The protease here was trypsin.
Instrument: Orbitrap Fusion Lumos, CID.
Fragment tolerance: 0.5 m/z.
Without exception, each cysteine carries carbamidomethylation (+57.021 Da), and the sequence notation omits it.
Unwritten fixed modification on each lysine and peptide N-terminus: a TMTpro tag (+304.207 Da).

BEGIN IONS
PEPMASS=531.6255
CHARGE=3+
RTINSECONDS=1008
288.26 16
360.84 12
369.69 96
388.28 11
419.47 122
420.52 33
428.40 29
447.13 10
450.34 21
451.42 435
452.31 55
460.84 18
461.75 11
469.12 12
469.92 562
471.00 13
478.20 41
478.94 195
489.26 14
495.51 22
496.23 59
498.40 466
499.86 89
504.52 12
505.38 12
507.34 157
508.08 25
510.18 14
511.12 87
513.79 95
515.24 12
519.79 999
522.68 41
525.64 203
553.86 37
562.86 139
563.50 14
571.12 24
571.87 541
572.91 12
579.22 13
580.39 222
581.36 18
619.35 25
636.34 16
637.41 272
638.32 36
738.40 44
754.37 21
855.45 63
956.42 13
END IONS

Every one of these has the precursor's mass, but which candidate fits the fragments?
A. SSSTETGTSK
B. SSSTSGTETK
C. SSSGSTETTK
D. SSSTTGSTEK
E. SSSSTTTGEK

E - SSSSTTTGEK. Count of matched b and y ions: 3 for A, 5 for B, 3 for C, 4 for D and 12 for E.

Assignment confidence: 99%
Fragment assignments:
* 369.69 = y4++
* 419.47 = b6-H2O++
* 428.40 = b6++
* 451.42 = y1
* 452.31 = y1 13C
* 469.92 = b7-H2O++
* 478.94 = b7++
* 498.40 = b8-H2O++
* 507.34 = b8++
* 525.64 = p-H2O+++
* 562.86 = b9-H2O++
* 571.87 = b9++
* 580.39 = y2
* 581.36 = y2 13C
* 619.35 = y3-H2O
* 637.41 = y3
* 638.32 = y3 13C
* 738.40 = y4
* 754.37 = b5
* 855.45 = b6